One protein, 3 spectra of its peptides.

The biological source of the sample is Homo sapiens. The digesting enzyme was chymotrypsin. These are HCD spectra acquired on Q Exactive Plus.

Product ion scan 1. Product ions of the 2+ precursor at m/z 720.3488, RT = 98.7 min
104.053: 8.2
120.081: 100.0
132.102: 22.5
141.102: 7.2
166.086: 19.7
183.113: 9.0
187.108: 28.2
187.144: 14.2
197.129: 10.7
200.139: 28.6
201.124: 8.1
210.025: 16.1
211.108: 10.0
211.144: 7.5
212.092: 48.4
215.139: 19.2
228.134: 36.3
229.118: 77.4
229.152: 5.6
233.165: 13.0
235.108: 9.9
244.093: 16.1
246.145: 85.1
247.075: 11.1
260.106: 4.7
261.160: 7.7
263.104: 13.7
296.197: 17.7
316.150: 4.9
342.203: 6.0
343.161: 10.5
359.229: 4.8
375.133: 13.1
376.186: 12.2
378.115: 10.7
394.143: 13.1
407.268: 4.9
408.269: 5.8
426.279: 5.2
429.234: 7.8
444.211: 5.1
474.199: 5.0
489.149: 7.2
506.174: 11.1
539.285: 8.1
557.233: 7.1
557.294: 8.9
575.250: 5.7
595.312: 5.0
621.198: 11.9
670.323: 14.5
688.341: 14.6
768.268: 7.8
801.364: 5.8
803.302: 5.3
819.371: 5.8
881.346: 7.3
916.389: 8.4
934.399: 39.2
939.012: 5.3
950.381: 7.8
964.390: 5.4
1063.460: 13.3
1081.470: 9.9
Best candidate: LTVDQMMDFINL
Chance of being right: 0.99
Could also be: -
Annotated peaks:
104.053: 8.2 immonium M
120.081: 100.0 immonium F
132.102: 22.5 y1
141.102: 7.2 ?
166.086: 19.7 ?
183.113: 9.0 int. TV-H2O
187.108: 28.2 ?
187.144: 14.2 a2
197.129: 10.7 b2-H2O
200.139: 28.6 ?
201.124: 8.1 int. TV
210.025: 16.1 ?
211.108: 10.0 ?
211.144: 7.5 ?
212.092: 48.4 ?
215.139: 19.2 b2
228.134: 36.3 y2-H2O
229.118: 77.4 y2-NH3
229.152: 5.6 ?
233.165: 13.0 int. FI-CO
235.108: 9.9 int. DF-CO
244.093: 16.1 int. DQ
246.145: 85.1 y2
247.075: 11.1 int. MD
260.106: 4.7 int. QM
261.160: 7.7 int. FI
263.104: 13.7 int. DF
296.197: 17.7 b3-H2O
316.150: 4.9 int. TVD
342.203: 6.0 y3-NH3
343.161: 10.5 int. VDQ
359.229: 4.8 y3
375.133: 13.1 int. DQM
376.186: 12.2 int. DFI
378.115: 10.7 int. MMD
394.143: 13.1 int. MDF
407.268: 4.9 ?
408.269: 5.8 ?
426.279: 5.2 ?
429.234: 7.8 b4
444.211: 5.1 int. TVDQ
474.199: 5.0 int. VDQM
489.149: 7.2 ?
506.174: 11.1 int. DQMM
539.285: 8.1 b5-H2O
557.233: 7.1 ?
557.294: 8.9 b5
575.250: 5.7 ?
595.312: 5.0 ?
621.198: 11.9 ?
670.323: 14.5 b6-H2O
688.341: 14.6 ?
768.268: 7.8 ?
801.364: 5.8 b7-H2O
803.302: 5.3 ?
819.371: 5.8 b7
881.346: 7.3 ?
916.389: 8.4 b8-H2O
934.399: 39.2 b8
939.012: 5.3 ?
950.381: 7.8 ?
964.390: 5.4 ?
1063.460: 13.3 b9-H2O
1081.470: 9.9 b9

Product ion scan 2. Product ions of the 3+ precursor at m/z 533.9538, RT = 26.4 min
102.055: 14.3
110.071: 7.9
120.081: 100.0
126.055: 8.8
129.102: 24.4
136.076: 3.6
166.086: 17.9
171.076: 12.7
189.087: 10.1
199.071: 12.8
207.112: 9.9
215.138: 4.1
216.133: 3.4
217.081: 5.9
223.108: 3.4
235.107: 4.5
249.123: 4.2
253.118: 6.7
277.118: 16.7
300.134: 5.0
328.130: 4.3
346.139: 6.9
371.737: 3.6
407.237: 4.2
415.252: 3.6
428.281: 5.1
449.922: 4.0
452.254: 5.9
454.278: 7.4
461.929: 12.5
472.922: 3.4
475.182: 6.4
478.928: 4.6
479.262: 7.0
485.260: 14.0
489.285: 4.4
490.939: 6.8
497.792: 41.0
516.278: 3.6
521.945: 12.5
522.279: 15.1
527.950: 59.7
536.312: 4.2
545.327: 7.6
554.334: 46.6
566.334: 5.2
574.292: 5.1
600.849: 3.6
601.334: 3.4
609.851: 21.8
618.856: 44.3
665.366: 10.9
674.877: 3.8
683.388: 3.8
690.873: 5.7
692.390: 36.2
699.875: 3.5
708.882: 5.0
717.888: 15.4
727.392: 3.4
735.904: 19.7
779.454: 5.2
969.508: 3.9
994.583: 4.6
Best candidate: ESFEISKKRNKSF
Chance of being right: 0.99
Could also be: -
Annotated peaks:
102.055: 14.3 a1
110.071: 7.9 ?
120.081: 100.0 immonium F
126.055: 8.8 ?
129.102: 24.4 ?
136.076: 3.6 ?
166.086: 17.9 y1
171.076: 12.7 ?
189.087: 10.1 a2
199.071: 12.8 b2-H2O
207.112: 9.9 ?
215.138: 4.1 ?
216.133: 3.4 int. SK
217.081: 5.9 b2
223.108: 3.4 ?
235.107: 4.5 y2-H2O
249.123: 4.2 int. FE-CO
253.118: 6.7 y2
277.118: 16.7 int. FE
300.134: 5.0 ?
328.130: 4.3 ?
346.139: 6.9 b3-H2O
371.737: 3.6 ?
407.237: 4.2 ?
415.252: 3.6 ?
428.281: 5.1 ?
449.922: 4.0 ?
452.254: 5.9 ?
454.278: 7.4 y7 2+
461.929: 12.5 y11 3+
472.922: 3.4 ?
475.182: 6.4 b4-H2O
478.928: 4.6 ?
479.262: 7.0 ?
485.260: 14.0 ?
489.285: 4.4 y8-NH3 2+
490.939: 6.8 y12 3+
497.792: 41.0 y8 2+
516.278: 3.6 ?
521.945: 12.5 ?
522.279: 15.1 ?
527.950: 59.7 p-H2O 3+
536.312: 4.2 ?
545.327: 7.6 y9-H2O 2+
554.334: 46.6 y9 2+
566.334: 5.2 ?
574.292: 5.1 ?
600.849: 3.6 ?
601.334: 3.4 ?
609.851: 21.8 y10-H2O 2+
618.856: 44.3 y10 2+
665.366: 10.9 b11-H2O 2+
674.877: 3.8 ?
683.388: 3.8 y11-H2O 2+
690.873: 5.7 ?
692.390: 36.2 y11 2+
699.875: 3.5 ?
708.882: 5.0 b12-H2O 2+
717.888: 15.4 b12 2+
727.392: 3.4 y12-NH3 2+
735.904: 19.7 y12 2+
779.454: 5.2 y6
969.508: 3.9 ?
994.583: 4.6 y8

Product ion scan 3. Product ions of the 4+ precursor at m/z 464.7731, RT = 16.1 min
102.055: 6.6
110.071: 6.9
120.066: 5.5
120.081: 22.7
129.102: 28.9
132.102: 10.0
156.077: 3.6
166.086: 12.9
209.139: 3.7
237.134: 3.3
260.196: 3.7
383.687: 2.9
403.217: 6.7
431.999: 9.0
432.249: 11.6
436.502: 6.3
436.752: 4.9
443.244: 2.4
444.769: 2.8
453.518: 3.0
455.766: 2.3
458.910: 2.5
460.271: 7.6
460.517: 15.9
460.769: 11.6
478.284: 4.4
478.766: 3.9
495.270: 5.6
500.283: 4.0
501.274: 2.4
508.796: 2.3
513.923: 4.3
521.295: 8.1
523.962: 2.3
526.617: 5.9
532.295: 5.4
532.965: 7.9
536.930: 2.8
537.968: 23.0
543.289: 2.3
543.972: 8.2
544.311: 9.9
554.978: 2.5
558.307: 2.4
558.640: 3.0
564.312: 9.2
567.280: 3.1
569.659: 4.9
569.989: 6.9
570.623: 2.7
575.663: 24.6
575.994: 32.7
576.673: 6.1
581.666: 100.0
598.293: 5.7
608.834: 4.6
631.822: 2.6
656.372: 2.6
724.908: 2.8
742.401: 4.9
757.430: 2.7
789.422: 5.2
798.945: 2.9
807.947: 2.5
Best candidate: IKRLEEAQSKRQEKL
Chance of being right: 0.99
Could also be: -
Annotated peaks:
102.055: 6.6 immonium E
110.071: 6.9 ?
120.066: 5.5 ?
120.081: 22.7 ?
129.102: 28.9 ?
132.102: 10.0 y1
156.077: 3.6 ?
166.086: 12.9 ?
209.139: 3.7 ?
237.134: 3.3 ?
260.196: 3.7 y2
383.687: 2.9 ?
403.217: 6.7 ?
431.999: 9.0 ?
432.249: 11.6 ?
436.502: 6.3 y14 4+
436.752: 4.9 y14 4+ isotope
443.244: 2.4 ?
444.769: 2.8 y7 2+
453.518: 3.0 ?
455.766: 2.3 ?
458.910: 2.5 ?
460.271: 7.6 p-H2O 4+
460.517: 15.9 p-NH3 4+
460.769: 11.6 p-NH3 4+ isotope
478.284: 4.4 ?
478.766: 3.9 ?
495.270: 5.6 ?
500.283: 4.0 y8-NH3 2+
501.274: 2.4 ?
508.796: 2.3 y8 2+
513.923: 4.3 ?
521.295: 8.1 ?
523.962: 2.3 ?
526.617: 5.9 ?
532.295: 5.4 ?
532.965: 7.9 b13 3+
536.930: 2.8 ?
537.968: 23.0 ?
543.289: 2.3 ?
543.972: 8.2 ?
544.311: 9.9 y9 2+
554.978: 2.5 ?
558.307: 2.4 ?
558.640: 3.0 ?
564.312: 9.2 ?
567.280: 3.1 ?
569.659: 4.9 ?
569.989: 6.9 ?
570.623: 2.7 ?
575.663: 24.6 b14 3+
575.994: 32.7 b14 3+ isotope
576.673: 6.1 ?
581.666: 100.0 y14 3+
598.293: 5.7 ?
608.834: 4.6 y10 2+
631.822: 2.6 ?
656.372: 2.6 y5-NH3
724.908: 2.8 ?
742.401: 4.9 ?
757.430: 2.7 ?
789.422: 5.2 ?
798.945: 2.9 b13 2+
807.947: 2.5 y13 2+

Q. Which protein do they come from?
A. 1-phosphatidylinositol 4,5-bisphosphate phosphodiesterase beta-1 (PLCB1, Q9NQ66).

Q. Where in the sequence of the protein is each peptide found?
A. LTVDQMMDFINL (240-251), ESFEISKKRNKSF (553-565), IKRLEEAQSKRQEKL (1110-1124).

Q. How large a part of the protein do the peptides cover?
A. The peptides cover 40 of the 1216 residues, i.e. 3%.